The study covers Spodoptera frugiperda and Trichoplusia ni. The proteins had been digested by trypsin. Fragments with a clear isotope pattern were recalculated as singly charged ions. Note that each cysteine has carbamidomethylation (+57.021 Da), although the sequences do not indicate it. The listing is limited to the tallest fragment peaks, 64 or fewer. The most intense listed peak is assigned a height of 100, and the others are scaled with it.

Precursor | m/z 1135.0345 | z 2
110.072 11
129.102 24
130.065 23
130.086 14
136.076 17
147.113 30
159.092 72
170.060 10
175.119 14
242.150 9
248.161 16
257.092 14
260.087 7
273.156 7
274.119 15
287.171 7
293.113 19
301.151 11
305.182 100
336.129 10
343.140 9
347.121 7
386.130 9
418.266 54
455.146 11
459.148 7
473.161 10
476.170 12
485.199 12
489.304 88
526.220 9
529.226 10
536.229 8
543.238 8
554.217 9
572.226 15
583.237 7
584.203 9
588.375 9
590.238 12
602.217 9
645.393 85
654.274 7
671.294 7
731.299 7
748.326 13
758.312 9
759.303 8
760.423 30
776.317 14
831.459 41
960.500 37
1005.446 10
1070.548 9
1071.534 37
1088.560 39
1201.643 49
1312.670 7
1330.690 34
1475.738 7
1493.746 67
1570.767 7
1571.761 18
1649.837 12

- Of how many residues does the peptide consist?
  22 residues.

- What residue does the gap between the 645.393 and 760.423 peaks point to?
  Subtraction gives 115.030, which matches the residue mass of aspartate (D) (115.027).

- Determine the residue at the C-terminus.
  K, that is, lysine.

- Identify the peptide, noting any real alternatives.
  WSSDGSGVYEIQEADGVAIGTK 99%

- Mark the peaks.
  129.102 (y1-H2O); 130.086 (y1-NH3); 136.076 (imm(Y)); 147.113 (y1); 159.092 (imm(W)); 242.150 (internal-IQ); 248.161 (y2); 260.087 (internal-SDG); 274.119 (b2); 287.171 (y3-H2O); 293.113 (internal-YE); 301.151 (internal-GSGV); 305.182 (y3); 343.140 (b3-H2O); 347.121 (internal-SSDG); 418.266 (y4); 489.304 (y5); 588.375 (y6); 602.217 (b6-H2O); 645.393 (y7); 748.326 (a8); 758.312 (b8-H2O); 760.423 (y8); 776.317 (b8); 831.459 (y9); 960.500 (y10); 1070.548 (y11-H2O); 1071.534 (y11-NH3); 1088.560 (y11); 1201.643 (y12); 1312.670 (y13-H2O); 1330.690 (y13); 1475.738 (y14-H2O); 1493.746 (y14); 1649.837 (y16)

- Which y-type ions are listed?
  y1, y2, y3, y4, y5, y6, y7, y8, y9, y10, y11, y12, y13, y14 and y16.

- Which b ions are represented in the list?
  b2 and b8.

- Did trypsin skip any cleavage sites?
  None.

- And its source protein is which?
  Heat shock protein 75 kDa, mitochondrial (Hsp75, A0A5Q0TYX0, Spodoptera frugiperda), residues 239 to 260 (shared; other genes: 2).